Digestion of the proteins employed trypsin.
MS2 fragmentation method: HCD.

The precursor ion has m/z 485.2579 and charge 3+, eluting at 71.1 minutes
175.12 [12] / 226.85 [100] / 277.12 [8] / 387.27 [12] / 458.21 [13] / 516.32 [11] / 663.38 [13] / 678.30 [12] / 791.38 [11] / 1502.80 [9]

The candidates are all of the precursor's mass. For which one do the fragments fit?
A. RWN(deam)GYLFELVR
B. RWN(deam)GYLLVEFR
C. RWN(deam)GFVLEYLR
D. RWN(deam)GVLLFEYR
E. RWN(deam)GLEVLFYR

Answer: A (RWN(deam)GYLFELVR).

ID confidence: firm, 98%
Assignments: 175.12 -> y1 | 387.27 -> y3 | 516.32 -> y4 | 663.38 -> y5 | 458.21 -> b3 | 678.30 -> b5 | 791.38 -> b6 | 277.12 -> int FE